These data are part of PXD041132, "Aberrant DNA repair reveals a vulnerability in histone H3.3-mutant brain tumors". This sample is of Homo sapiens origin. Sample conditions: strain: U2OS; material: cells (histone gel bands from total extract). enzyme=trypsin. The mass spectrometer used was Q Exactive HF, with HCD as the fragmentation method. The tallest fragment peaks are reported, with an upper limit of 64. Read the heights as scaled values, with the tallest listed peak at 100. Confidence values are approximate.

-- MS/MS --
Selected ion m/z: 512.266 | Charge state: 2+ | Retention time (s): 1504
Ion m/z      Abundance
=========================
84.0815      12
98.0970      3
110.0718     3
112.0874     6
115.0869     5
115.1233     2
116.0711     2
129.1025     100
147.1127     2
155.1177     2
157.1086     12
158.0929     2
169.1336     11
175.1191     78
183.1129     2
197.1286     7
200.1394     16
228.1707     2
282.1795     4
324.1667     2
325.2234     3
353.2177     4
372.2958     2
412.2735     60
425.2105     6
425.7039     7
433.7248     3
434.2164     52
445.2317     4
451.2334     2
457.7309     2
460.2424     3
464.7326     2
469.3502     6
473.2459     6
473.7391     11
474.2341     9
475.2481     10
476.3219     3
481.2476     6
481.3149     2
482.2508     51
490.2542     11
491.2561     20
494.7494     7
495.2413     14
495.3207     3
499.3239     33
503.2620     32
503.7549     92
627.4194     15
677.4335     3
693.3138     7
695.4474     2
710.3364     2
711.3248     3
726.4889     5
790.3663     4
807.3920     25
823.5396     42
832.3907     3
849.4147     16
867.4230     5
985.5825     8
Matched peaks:
* 112.0874 = immonium R-NH3
* 157.1086 = y1-H2O
* 158.0929 = y1-NH3
* 175.1191 = y1
* 425.2105 = b6^2
* 425.7039 = y6-NH3^2
* 434.2164 = y6^2
* 503.2620 = precursor-H2O^2
* 503.7549 = precursor-NH3^2
* 711.3248 = y5
* 832.3907 = b6-NH3
* 849.4147 = b6
* 867.4230 = y6
Best match: RRMQYNR
Estimated confidence: 60%
Lower-ranked matches: none of these 40%
Precursor neutral mass: 1022.517 Da